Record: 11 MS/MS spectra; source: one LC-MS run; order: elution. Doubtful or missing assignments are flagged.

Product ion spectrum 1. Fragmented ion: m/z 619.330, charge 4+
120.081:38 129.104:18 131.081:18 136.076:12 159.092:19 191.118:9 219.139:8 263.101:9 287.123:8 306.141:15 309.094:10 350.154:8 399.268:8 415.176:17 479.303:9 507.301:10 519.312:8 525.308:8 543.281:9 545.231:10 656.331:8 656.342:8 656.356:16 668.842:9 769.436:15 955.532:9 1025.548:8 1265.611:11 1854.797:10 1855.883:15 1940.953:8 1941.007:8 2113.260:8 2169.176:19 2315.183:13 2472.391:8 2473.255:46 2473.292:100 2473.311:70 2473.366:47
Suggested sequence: SAFVKSYKNLAFYWILKAGHM - confident
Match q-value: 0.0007 | Protein: Retinoid-inducible serine carboxypeptidase (SCPEP1, Q9HB40) | Residues whose order the peaks leave open: S1-F3, V4-N9, F12-Y13, A18-G19, H20-M21
Peaks accounted for: {"120.081": "Imm-F", "2169.176": "y18", "159.092": "Imm-W", "131.081": "a2", "415.176": "y4", "656.356": "y6", "769.436": "y7", "306.141": "b3", "136.076": "Imm-Y", "1265.611": "y10", "507.301": "internal-KSYK", "543.281": "y5", "668.842": "y11(2+)", "955.532": "y8", "1025.548": "b9", "287.123": "y2"}

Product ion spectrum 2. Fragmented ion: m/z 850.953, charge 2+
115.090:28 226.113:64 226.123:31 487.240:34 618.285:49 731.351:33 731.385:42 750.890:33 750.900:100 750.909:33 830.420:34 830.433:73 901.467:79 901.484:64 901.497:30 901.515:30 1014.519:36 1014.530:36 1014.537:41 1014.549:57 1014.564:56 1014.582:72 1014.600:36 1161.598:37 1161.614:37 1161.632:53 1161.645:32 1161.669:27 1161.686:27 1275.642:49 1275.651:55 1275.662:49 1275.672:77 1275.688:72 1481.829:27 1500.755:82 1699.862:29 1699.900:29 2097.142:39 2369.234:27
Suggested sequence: VTPQNFLAVLRGDAEA - confident
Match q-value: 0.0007 | Protein: Legumain (LGMN, Q99538) | Residues whose order the peaks leave open: V1-T2, P3-Q4, R11-A16
Peaks accounted for: {"1500.755": "y14", "901.467": "y9", "1275.672": "y12", "830.433": "y8", "1014.564": "y10", "1161.632": "y11", "618.285": "y6", "731.385": "y7", "750.890": "y14(2+)"}

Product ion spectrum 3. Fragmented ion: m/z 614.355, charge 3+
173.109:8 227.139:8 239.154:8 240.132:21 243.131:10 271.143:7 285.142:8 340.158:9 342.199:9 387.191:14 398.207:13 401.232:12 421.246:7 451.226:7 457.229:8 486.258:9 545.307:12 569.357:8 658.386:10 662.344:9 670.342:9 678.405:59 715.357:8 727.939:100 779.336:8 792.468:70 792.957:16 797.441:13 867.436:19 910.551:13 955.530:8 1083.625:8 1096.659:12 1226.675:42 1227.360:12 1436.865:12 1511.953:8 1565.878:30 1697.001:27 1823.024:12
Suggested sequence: GSLEVELSVLRLGLREA - probable
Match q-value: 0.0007 | Protein: Protein GPR108 (GPR108, Q9NPR9) | Residues whose order the peaks leave open: G1-S2, E6-R11, G13-A17
Peaks accounted for: {"727.939": "y13(2+)", "792.468": "y14(2+)", "678.405": "y12(2+)", "1697.001": "y15", "240.132": "b3-18", "792.957": "y14(2+) 13C", "387.191": "b4", "910.551": "y8-17", "545.307": "y5", "1096.659": "y10-17", "1436.865": "y13-18", "658.386": "y6", "243.131": "internal-LE", "486.258": "b5", "342.199": "internal-LEV"}

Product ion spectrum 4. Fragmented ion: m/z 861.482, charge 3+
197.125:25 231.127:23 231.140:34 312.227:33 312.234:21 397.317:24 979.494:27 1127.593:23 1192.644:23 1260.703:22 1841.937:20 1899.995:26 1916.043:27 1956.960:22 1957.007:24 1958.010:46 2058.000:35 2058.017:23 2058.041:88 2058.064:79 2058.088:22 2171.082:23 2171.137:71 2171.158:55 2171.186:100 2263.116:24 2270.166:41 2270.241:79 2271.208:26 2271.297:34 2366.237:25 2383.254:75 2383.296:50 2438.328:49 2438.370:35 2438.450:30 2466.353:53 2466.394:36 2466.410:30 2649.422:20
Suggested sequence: VVIVLTGWRPGSGFTNTMRVVPVP - possible
Peaks accounted for: {"2466.353": "y23-17", "1958.010": "y18", "312.227": "b3", "979.494": "y18(2+)", "1899.995": "b18-17", "2271.208": "b21", "2366.237": "y22-18", "197.125": "y2-18", "1127.593": "b21-17(2+)", "1192.644": "y22(2+)", "1260.703": "y11"}

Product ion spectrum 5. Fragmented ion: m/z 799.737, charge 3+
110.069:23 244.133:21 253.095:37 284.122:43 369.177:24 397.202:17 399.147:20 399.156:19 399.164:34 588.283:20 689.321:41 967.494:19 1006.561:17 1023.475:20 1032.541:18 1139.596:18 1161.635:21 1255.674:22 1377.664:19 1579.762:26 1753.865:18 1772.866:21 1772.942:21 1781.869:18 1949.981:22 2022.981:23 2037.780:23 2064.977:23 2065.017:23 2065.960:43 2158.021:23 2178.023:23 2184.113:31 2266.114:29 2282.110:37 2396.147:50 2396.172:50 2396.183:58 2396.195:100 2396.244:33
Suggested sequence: DPADIIHDFQRGLTAYHDISL - probable
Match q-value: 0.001 | Protein: Integral membrane protein 2C (ITM2C, Q9NQX7) | Residues whose order the peaks leave open: P2-A3, H7-G12, L13-T14, A15-D18, I19-S20
Peaks accounted for: {"2065.960": "b18", "284.122": "b3", "2282.110": "y20", "2266.114": "b20", "1579.762": "b14", "110.069": "Imm-H", "1772.866": "y15", "399.147": "b4", "1032.541": "y9", "397.202": "internal-PADI"}

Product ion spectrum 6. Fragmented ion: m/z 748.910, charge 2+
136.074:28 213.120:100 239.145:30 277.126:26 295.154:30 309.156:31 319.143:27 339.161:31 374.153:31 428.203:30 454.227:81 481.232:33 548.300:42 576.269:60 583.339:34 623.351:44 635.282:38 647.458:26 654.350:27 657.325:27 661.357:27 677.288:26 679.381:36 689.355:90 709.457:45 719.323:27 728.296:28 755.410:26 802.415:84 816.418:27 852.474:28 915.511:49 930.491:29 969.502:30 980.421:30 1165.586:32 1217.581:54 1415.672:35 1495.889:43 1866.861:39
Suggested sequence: LDFEAILLQPGSPP - probable
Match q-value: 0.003 | Protein: Acylamino-acid-releasing enzyme (APEH, P13798) | Residues whose order the peaks leave open: L1-A5, P10-S12
Peaks accounted for: {"213.120": "y2", "689.355": "b6", "802.415": "b7", "454.227": "y5", "576.269": "b5", "915.511": "b8", "339.161": "y4-18", "661.357": "a6"}

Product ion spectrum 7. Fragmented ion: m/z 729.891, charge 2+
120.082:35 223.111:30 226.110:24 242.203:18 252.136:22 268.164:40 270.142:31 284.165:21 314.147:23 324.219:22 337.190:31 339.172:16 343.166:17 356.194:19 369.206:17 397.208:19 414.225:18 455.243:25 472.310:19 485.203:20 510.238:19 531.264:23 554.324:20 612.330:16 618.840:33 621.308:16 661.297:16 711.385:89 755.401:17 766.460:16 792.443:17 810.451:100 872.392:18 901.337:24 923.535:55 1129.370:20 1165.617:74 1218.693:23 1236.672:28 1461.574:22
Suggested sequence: TPAVWGVVLNQAFG - confident
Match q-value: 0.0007 | Protein: UDP-galactose translocator (SLC35A2, P78381) | Residues whose order the peaks leave open: T1-A3, W5-G6, N10-Q11, F13-G14
Peaks accounted for: {"810.451": "b8", "711.385": "b7", "1165.617": "b11", "923.535": "b9", "268.164": "internal-PAV", "120.082": "Imm-F", "270.142": "b3", "223.111": "y2", "1236.672": "b12", "314.147": "internal-NQA", "1218.693": "b12-18", "252.136": "b3-18", "356.194": "internal-LNQ", "369.206": "b4", "792.443": "b8-18", "612.330": "b6"}

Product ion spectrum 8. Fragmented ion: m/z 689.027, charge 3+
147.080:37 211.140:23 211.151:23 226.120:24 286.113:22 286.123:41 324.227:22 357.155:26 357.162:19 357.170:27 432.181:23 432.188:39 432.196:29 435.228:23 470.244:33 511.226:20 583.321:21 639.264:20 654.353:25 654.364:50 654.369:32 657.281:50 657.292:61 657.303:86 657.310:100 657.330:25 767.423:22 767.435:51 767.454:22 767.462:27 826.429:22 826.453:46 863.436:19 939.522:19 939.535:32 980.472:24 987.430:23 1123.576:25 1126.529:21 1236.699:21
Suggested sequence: ATPLLMQALPMGALPQGPMQ - probable
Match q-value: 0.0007 | Protein: HLA class II histocompatibility antigen gamma chain (CD74, P04233) | Residues whose order the peaks leave open: A1-A8, P10-L14, P15-Q16, G17-M19
Peaks accounted for: {"657.303": "y6", "654.364": "internal-PLLMQA", "826.453": "b8", "286.123": "internal-PMG", "432.188": "y4", "147.080": "y1", "470.244": "internal-PMGAL", "939.535": "b9", "324.227": "internal-PLL", "1126.529": "y11", "583.321": "internal-PLLMQ", "511.226": "internal-PQGPM", "357.162": "y3-18"}

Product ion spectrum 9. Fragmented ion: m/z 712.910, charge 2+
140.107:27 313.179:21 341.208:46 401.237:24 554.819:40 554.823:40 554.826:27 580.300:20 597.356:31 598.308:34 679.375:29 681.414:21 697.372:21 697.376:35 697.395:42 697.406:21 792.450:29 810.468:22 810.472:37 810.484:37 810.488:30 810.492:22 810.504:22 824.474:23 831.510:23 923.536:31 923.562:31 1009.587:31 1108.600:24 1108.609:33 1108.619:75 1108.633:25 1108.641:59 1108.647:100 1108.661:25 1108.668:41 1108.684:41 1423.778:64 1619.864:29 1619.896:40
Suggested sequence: VPGSVASVLLQGLAGG - probable
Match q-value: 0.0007 | Protein: Zinc transporter ZIP3 (SLC39A3, Q9BRY0) | Residues whose order the peaks leave open: V1-S7, Q11-G12, L13-G16
Peaks accounted for: {"697.395": "b8", "810.472": "b9", "598.308": "b7", "923.562": "b10", "792.450": "b9-18", "679.375": "b8-18", "1108.633": "b12", "580.300": "b7-18"}

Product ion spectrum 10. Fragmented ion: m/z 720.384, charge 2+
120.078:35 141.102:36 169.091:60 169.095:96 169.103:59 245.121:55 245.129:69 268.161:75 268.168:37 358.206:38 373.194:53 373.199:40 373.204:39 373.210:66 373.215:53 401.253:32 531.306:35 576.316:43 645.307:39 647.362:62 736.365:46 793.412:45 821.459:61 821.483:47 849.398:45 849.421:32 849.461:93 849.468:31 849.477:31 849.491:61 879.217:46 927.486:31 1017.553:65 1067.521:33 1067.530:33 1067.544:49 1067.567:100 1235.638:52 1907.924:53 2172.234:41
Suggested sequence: AFPFLAYSGIPAVS - probable
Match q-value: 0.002 | Protein: Transferrin receptor protein 1 (TFRC, P02786) | Residues whose order the peaks leave open: A1-L5, Y7-I10, P11-A12, V13-S14
Peaks accounted for: {"1067.567": "b10", "373.210": "y4", "647.362": "b6", "1235.638": "b12", "793.412": "y8", "576.316": "b5", "120.078": "Imm-F"}

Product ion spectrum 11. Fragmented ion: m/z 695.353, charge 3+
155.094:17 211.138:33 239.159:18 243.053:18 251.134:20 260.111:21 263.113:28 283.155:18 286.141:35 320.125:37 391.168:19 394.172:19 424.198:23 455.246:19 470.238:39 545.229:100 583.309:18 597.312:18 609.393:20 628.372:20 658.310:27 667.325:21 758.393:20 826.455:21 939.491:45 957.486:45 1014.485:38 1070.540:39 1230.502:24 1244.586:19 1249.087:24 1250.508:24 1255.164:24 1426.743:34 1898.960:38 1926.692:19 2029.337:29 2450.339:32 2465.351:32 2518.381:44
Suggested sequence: MATPLLMQALPMGALPQGPM(ox) - probable
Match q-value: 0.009 | Protein: HLA class II histocompatibility antigen gamma chain (CD74, P04233) | Residues whose order the peaks leave open: M1-M7, Q8-A9, P11-A14, P16-Q17, P19-M20
Peaks accounted for: {"545.229": "y5", "957.486": "b9", "939.491": "b9-18", "1070.540": "b10", "470.238": "internal-PMGAL", "1014.485": "y10", "320.125": "y3", "1426.743": "b14", "263.113": "y2", "658.310": "y6", "758.393": "b7"}

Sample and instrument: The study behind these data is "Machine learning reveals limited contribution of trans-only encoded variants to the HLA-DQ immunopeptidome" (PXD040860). The sample was obtained from Homo sapiens. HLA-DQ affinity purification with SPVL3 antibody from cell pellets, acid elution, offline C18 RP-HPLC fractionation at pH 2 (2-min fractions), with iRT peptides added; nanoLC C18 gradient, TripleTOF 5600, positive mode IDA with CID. Experimental condition: run type: fraction series; strain: IHW09013; material: HLA-homozygous B lymphoblastoid cells; medium: RPMI with 15% fetal bovine serum and sodium pyruvate; extract: HLA-DQ-bound peptides (SPVL3 antibody affinity eluate); fraction: RP-HPLC fraction 27. Digestion enzyme: none used. The spectra were recorded on TripleTOF 5600.